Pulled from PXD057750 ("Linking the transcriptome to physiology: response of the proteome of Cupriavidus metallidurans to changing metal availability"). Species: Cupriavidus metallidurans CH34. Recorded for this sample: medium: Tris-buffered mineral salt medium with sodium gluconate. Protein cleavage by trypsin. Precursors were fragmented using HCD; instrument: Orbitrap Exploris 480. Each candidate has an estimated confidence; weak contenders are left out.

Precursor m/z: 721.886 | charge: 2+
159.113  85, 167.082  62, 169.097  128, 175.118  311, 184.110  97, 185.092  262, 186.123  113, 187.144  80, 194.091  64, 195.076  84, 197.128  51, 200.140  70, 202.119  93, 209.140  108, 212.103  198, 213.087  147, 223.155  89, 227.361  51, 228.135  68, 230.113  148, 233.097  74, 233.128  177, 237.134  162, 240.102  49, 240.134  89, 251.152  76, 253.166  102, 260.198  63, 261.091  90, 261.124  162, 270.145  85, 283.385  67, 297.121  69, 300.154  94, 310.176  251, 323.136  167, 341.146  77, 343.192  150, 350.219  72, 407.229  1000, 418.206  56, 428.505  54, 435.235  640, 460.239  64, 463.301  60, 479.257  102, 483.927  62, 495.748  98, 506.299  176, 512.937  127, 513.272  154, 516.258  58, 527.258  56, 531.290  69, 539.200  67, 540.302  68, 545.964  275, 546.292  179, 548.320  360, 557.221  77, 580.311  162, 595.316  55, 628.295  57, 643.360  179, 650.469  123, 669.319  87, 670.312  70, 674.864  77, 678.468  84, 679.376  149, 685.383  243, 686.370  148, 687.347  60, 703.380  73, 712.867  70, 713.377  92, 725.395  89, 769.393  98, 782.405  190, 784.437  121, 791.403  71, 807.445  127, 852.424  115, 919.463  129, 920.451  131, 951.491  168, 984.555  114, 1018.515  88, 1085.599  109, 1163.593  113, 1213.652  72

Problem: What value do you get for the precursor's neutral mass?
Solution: A neutral mass of 1441.757 Da follows from (m/z − 1.00728) × 2.

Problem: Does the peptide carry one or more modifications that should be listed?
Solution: Modifications to report: none.

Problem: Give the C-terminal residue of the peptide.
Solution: It is lysine (K).

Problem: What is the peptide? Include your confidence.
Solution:
- QTQTDLIHVPYK (99%)

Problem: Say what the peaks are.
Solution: 310.176 is y2, 407.229 is y3, 506.299 is y4, 643.360 is y5, 984.555 is y8, 1085.599 is y9, 1213.652 is y10, 230.113 is b2, 212.103 is b2-H2O, 213.087 is b2-NH3, 341.146 is b3-NH3, 557.221 is b5-NH3, 669.319 is b6-H2O, 670.312 is b6-NH3, 782.405 is b7-H2O, 919.463 is b8-H2O, 920.451 is b8-NH3, 460.239 is b8-H2O^2, 202.119 is a2, 713.377 is precursor-NH3^2, 350.219 is internal-IHV, 463.301 is internal-LIHV

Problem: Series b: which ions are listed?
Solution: b2.

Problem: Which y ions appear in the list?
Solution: y2, y3, y4, y5, y8, y9 and y10.

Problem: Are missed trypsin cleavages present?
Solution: No.

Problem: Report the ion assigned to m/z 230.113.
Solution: m/z 230.113 is assigned as b2, that is, the first 2 residues (QT), charge 1+.